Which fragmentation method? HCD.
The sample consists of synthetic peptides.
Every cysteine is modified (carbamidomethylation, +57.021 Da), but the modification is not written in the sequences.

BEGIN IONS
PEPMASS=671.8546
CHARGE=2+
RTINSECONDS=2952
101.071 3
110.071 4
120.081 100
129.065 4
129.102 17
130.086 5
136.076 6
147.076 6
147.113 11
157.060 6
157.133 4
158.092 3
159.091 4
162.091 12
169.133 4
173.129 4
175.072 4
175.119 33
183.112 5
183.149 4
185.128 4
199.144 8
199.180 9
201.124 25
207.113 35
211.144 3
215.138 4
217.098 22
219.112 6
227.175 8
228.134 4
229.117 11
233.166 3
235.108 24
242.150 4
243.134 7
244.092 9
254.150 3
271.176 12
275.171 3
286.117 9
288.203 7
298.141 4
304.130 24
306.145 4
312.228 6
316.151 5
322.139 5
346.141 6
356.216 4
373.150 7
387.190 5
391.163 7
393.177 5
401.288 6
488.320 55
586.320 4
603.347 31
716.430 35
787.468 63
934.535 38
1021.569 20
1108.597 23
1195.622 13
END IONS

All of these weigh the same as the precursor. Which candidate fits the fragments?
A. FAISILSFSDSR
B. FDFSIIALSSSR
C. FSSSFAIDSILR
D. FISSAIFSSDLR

Pick C, FSSSFAIDSILR. For the b and y ions, the match counts are 3 for A, 2 for B, 13 for C and 3 for D.

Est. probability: 99%
Annotation:
120.08	F immonium
147.08	internal SS-28
157.06	internal SS-18
157.13	internal AI-28
158.09	y1-17
173.13	internal SI-28
175.07	internal SS
175.12	y1
183.11	internal SI-18
185.13	internal AI
199.18	internal IL-28
201.12	internal SI
207.11	a2
217.10	b2-18
219.11	internal FA
227.18	internal IL
229.12	internal ID
235.11	b2
271.18	y2-17
288.20	y2
298.14	internal IDS-18
304.13	b3-18
306.15	internal SFA
316.15	internal IDS
322.14	b3
387.19	internal AIDS
391.16	b4-18
393.18	internal SSFA
401.29	y3
488.32	y4
586.32	y5-17
603.35	y5
716.43	y6
787.47	y7
934.54	y8
1021.57	y9
1108.60	y10
1195.62	y11